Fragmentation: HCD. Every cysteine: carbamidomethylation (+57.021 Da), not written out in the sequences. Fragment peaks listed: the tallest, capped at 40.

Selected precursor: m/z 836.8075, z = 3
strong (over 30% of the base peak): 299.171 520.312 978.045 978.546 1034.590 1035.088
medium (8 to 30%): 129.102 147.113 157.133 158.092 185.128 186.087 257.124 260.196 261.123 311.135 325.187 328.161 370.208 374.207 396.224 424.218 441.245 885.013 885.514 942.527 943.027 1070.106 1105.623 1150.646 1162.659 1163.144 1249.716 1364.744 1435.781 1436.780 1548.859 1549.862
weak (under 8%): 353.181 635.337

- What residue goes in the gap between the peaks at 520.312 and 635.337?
  Measured gap 115.025 versus residue mass 115.027: a match to aspartate (D).

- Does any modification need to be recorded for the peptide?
  None to report.

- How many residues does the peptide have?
  Residues: 23.

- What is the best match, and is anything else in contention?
  ALNAALADVPELARLLEIDPYLK (confidence 0.99)

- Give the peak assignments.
  y1-H2O+ = 129.102; y1+ = 147.113; a2+ = 157.133; internal NA-CO = 158.092; b2+ = 185.128; internal NA = 186.087; internal NAA = 257.124; y2+ = 260.196; internal PY = 261.123; b3+ = 299.171; b4-NH3+ = 353.181; b4+ = 370.208; internal PYL = 374.207; b5-NH3+ = 424.218; b5+ = 441.245; y4+ = 520.312; y5+ = 635.337; y15++ = 885.013; y15++ isotope = 885.514; y16++ = 942.527; y16++ isotope = 943.027; y17++ = 978.045; y17++ isotope = 978.546; y18++ = 1034.590; y18++ isotope = 1035.088; y19++ = 1070.106; y20++ = 1105.623

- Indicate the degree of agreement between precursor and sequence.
  The deviation from the calculated m/z of 836.8073 is +0.3 ppm.

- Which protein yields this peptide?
  1,4-alpha-glucan-branching enzyme (GBE1, Q04446), residues 17 to 39.